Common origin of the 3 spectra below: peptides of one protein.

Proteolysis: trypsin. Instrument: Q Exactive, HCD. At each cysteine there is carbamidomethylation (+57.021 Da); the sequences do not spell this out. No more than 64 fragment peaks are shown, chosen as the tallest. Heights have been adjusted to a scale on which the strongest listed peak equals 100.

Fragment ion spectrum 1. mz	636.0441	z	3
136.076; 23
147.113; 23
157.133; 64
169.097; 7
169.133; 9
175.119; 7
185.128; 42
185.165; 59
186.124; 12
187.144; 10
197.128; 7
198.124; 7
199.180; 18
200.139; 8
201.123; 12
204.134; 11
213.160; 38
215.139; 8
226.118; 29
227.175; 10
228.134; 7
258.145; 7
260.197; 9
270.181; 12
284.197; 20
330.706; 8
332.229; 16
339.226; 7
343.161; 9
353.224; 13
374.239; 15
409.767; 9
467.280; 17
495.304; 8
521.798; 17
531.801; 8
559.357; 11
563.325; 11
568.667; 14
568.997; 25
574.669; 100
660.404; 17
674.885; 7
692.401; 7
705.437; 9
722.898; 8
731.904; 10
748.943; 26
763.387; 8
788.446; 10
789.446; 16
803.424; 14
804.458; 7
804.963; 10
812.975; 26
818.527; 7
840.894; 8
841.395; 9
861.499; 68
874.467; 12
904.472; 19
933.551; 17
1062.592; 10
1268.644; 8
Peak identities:
  147.113 y(1)+
  260.197 y(2)+
  374.239 y(3)+
  559.357 y(5)+
  660.404 y(6)+
  330.706 y(6)++
  789.446 y(7)+
  904.472 y(8)+
  692.401 y(12)++
  748.943 y(13)++
  812.975 y(14)++
  861.499 y(15)++
  574.669 y(15)+++
  185.128 b(2)+
  804.458 y(14)-NH3++
  157.133 a(2)+
  495.304 int PQIR
  705.437 int PQIRPL
  804.963 y(14)-NH3++ M+1
First choice: LAPQIRPLLDETGKNLK
ID confidence: almost certain

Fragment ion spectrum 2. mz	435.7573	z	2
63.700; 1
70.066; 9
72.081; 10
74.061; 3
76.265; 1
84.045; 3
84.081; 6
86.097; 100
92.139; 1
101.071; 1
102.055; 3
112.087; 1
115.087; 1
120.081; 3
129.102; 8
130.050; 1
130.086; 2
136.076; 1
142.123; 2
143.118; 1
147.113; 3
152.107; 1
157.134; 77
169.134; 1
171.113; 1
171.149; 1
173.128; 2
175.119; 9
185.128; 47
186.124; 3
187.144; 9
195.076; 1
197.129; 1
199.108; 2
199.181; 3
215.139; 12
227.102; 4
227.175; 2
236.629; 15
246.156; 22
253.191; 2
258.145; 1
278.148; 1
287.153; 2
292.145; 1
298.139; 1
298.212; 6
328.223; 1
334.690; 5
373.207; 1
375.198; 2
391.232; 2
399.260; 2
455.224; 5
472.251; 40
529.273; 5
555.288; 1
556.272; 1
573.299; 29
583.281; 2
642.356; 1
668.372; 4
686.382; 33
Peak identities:
  175.119 y(1)+
  246.156 y(2)+
  375.198 y(3)+
  472.251 y(4)+
  236.629 y(4)++
  573.299 y(5)+
  287.153 y(5)++
  686.382 y(6)+
  185.128 b(2)+
  298.212 b(3)+
  399.260 b(4)+
  455.224 y(4)-NH3+
  555.288 y(5)-H2O+
  556.272 y(5)-NH3+
  278.148 y(5)-H2O++
  668.372 y(6)-H2O+
  334.690 y(6)-H2O++
  391.232 y(7)-H2O++
  157.134 a(2)+
  171.113 int TP-CO
  187.144 int LT-CO
  197.129 int LT-H2O
  199.108 int TP
  199.181 int LL-CO
  215.139 int LT
  227.102 int PE
  227.175 int LL
  298.139 int PEA
  328.223 int LLT
  70.066 immonium P
  74.061 immonium T
  84.045 immonium E-H2O
  86.097 immonium L/I
  102.055 immonium E
  112.087 immonium R-NH3
First choice: ALLTPEAR
ID confidence: almost certain

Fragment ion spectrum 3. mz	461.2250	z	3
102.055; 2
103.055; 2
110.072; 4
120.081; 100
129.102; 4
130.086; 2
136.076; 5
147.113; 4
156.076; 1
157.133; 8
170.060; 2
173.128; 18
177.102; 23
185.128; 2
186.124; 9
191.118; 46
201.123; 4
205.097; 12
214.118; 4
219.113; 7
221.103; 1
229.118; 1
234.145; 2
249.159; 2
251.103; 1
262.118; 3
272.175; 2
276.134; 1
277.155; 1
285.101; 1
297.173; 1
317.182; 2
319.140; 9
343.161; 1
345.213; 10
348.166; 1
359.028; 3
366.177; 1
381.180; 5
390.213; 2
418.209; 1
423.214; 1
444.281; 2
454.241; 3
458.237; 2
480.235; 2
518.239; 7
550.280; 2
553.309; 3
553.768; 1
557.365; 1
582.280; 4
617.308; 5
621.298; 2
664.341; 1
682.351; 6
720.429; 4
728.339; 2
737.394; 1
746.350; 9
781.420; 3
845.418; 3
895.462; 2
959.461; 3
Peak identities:
  147.113 y(1)+
  234.145 y(2)+
  381.180 y(3)+
  518.239 y(4)+
  617.308 y(5)+
  746.350 y(6)+
  845.418 y(7)+
  423.214 y(7)++
  959.461 y(8)+
  480.235 y(8)++
  553.768 y(9)++
  582.280 y(10)++
  219.113 b(2)+
  276.134 b(3)+
  129.102 y(1)-H2O+
  130.086 y(1)-NH3+
  317.182 y(3)-CH4SO+
  454.241 y(4)-CH4SO+
  553.309 y(5)-CH4SO+
  682.351 y(6)-CH4SO+
  728.339 y(6)-H2O+
  781.420 y(7)-CH4SO+
  895.462 y(8)-CH4SO+
  550.280 y(10)-CH4SO++
  191.118 a(2)+
  177.102 int FG-CO
  186.124 int NV-CO
  201.123 int VE-CO
  205.097 int FG
  214.118 int NV
  229.118 int VE
  262.118 int FN
  285.101 int HM(ox)
  319.140 int GFN
  343.161 int NVE
  348.166 int EVH-H2O
  366.177 int EVH
  418.209 int GFNV
  102.055 immonium E
  110.072 immonium H
  120.081 immonium F
First choice: AFGFNVEVHM(ox)SK
ID confidence: almost certain

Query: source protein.
Probable D-serine dehydratase (dsdA, B5Y6G7, Coprothermobacter proteolyticus).

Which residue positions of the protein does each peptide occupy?
ALLTPEAR (137-144), AFGFNVEVHMSK (170-181), LAPQIRPLLDETGKNLK (244-260).

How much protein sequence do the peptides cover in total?
The sequence coverage is 37 of 412 residues, equal to 9%.